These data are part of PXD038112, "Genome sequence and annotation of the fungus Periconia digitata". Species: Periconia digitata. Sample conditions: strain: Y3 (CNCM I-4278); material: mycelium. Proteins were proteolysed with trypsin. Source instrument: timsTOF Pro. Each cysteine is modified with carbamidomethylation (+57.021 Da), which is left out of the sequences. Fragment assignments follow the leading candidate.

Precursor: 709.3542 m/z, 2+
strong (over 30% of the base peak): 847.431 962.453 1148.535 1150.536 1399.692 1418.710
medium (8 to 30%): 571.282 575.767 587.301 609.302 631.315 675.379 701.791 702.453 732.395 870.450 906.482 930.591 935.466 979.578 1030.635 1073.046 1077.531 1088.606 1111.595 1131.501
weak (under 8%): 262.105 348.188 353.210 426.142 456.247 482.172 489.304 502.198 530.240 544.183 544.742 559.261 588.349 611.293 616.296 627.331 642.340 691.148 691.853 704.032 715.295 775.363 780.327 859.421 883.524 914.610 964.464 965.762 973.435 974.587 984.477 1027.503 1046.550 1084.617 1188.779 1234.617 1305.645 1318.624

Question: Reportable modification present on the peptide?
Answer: No, none to report.

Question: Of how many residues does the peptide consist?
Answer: Its length is 13 residues.

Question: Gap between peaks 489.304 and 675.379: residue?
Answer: It works out to 186.075, which fits tryptophan (W) (residue mass 186.079).

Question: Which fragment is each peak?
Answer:
- 489.304: y(5)
- 675.379: y(6) +W
- 732.395: y(7) +G
- 847.431: y(8) +D
- 962.453: y(9) +D
- 1148.535: y(10) +W
- 631.315: y(11)^2+ +I
- 1318.624: y(12) +G
- 571.282: b(5)
- 1131.501: y(10)-NH3

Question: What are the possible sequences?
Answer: VGIWDDGWATGIK - 0.99

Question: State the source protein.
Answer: SH3 domain-containing protein (PDIGIT_LOCUS758, A0A9W4U3K8), residues 494 to 506.